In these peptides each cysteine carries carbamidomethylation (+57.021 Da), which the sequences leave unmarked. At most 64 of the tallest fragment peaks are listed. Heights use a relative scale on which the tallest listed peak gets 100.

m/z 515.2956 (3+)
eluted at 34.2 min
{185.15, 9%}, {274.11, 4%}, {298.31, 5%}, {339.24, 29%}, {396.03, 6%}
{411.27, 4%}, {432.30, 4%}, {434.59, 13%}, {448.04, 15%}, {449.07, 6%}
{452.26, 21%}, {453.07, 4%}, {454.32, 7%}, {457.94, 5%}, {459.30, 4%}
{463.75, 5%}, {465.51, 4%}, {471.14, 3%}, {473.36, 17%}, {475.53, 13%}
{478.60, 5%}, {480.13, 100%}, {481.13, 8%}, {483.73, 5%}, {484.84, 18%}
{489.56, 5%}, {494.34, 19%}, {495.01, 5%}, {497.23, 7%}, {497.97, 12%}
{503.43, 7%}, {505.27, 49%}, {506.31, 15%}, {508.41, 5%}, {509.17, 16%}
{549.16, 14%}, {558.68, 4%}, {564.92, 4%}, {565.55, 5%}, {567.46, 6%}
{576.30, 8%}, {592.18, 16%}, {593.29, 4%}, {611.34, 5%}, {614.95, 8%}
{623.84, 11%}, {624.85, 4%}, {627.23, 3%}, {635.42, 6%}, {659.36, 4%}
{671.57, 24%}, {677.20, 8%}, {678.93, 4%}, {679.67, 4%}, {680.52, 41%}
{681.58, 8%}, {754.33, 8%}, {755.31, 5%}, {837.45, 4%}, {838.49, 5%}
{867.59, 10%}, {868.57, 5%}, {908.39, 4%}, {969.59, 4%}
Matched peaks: 185.15 b2, 274.11 y2, 298.31 b3, 339.24 y7^2, 411.27 b4, 434.59 b8^2, 448.04 y4, 449.07 y4 iso1, 484.84 b9^2, 505.27 y5, 506.31 y5 iso1, 549.16 b11^2, 567.46 y11^2, 576.30 y6, 592.18 b12^2, 614.95 y12-H2O^2, 623.84 y12^2, 671.57 y13-H2O^2, 677.20 y7, 680.52 y13^2, 754.33 b7, 755.31 b7 iso1, 867.59 b8, 868.57 b8 iso1
Interpretation: AIIIEDVITAGSSVR (prob. 99%)
Modified residues: none; Elemental formula: C67H118N18O23; Calculated monoisotopic mass: 1542.8617 Da; Precursor mass error: +2.1 ppm; Share of listed intensity explained: 48%; Taxon: Eubacterium limosum

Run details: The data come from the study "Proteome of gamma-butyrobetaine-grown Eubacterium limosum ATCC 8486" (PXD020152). This one is from Eubacterium limosum. Conditions of this sample: strain: ATCC 8486; genome: CP019962.1; material: cells; treatment: gamma-butyrobetaine as growth substrate; dose: 50 mM; medium: defined anaerobic low salt medium. For digestion, trypsin was used. Run on Orbitrap Fusion. Low-resolution MS/MS; allow 0.5 m/z on fragment masses.